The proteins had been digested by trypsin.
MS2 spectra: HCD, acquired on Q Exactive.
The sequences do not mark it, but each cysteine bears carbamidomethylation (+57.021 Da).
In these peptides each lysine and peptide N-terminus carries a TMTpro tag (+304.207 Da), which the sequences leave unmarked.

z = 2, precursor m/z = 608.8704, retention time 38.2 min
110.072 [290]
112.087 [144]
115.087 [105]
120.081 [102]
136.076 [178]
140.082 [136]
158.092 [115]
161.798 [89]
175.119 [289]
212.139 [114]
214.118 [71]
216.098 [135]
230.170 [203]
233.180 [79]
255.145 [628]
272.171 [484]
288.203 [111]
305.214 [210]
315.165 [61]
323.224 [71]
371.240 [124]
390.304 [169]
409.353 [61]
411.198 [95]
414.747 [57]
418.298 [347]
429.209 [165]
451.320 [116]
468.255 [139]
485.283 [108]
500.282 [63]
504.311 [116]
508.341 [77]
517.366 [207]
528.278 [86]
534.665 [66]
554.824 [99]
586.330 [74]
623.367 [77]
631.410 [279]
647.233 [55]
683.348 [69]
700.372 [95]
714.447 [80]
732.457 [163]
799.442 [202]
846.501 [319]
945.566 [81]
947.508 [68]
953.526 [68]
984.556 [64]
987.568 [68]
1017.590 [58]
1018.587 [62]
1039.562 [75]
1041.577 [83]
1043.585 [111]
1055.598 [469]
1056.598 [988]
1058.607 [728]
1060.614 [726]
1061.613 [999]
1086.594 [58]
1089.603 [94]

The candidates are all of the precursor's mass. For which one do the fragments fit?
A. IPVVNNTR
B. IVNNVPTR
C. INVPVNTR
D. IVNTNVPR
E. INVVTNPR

Select D (IVNTNVPR).

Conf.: 99%
Fragment matches: 255.15 y2-NH3, 272.17 y2, 418.30 b1, 846.50 b5, 175.12 y1, 631.41 b3, 305.21 whole tag, 517.37 b2, 799.44 y7, 390.30 a1, 429.21 internal-VNTN, 732.46 b4, 112.09 imm(R-NH3), 468.26 y4-NH3, 371.24 y3, 158.09 y1-NH3, 485.28 y4, 700.37 y6, 945.57 b6, 714.45 b4-H2O, 586.33 y5, 683.35 y6-NH3, 315.17 internal-VNT